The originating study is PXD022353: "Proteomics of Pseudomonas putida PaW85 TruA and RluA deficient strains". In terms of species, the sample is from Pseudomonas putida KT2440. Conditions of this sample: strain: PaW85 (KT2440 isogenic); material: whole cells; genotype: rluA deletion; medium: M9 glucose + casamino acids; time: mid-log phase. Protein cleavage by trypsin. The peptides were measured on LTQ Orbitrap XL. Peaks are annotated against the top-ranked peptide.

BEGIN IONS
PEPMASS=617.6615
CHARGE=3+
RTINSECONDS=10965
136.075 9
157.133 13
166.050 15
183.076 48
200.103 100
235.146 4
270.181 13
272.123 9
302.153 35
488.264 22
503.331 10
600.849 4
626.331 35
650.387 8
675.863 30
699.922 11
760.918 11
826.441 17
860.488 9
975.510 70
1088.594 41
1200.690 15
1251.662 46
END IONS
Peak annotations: 136.075 (immonium Y) | 183.076 (b2-NH3) | 200.103 (b2) | 270.181 (internal GIV) | 302.153 (internal MGI) | 488.264 (y8^2) | 503.331 (y4) | 626.331 (y10^2) | 675.863 (y11^2) | 760.918 (y13^2) | 826.441 (y14^2) | 860.488 (y7) | 975.510 (y8) | 1088.594 (y9) | 1251.662 (y10)
Peptide call: AQMGIVYIDEIDKISR (0.99)
Elemental formula: C81H135N21O26S | Calculated monoisotopic mass: 1849.9608 Da | Error: +1.0 ppm | Intensity explained: 86% | Backbone bonds with an ion: 8 of 15 | Observed mass: 1849.963 Da | Stretches of unproven order: A1-Q2, G4-I5, E10-D12, K13-R16